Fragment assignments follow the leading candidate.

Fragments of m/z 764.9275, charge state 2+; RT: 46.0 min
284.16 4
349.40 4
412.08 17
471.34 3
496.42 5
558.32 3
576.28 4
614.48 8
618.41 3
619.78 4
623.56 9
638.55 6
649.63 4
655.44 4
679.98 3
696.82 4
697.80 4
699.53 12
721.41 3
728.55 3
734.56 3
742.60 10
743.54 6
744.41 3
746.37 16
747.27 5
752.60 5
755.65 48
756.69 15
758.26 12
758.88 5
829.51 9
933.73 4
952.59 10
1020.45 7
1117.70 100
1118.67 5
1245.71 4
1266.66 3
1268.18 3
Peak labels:
349.40  y3 +SSR
496.42  y4 +F
638.55  y6 +AA
933.73  y9 +PVV
1020.45  y10 +S
1117.70  y11 +P
1245.71  y12 +Q
623.56  y12++
679.98  y13++ +I
284.16  b3 +LGI
412.08  b4 +Q
699.53  y14-H2O++
755.65  precursor-H2O++
1118.67  y11 M+1
Sequence: LGIQPSPVVAAFSSR
Assignment confidence: high
Close rivals: nothing close
Modifications: none | Share of listed intensity explained: 60% | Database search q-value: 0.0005 | Precursor neutral mass: 1527.840 Da

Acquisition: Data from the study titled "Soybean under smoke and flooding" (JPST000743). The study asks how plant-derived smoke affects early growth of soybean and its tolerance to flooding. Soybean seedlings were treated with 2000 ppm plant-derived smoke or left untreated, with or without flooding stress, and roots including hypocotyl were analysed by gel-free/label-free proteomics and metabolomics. Conditions of this sample: organism: Glycine max. Proteins were subjected to digestion with trypsin. The peptides were measured on LTQ Orbitrap. Low-resolution MS/MS; allow 0.5 m/z on fragment masses.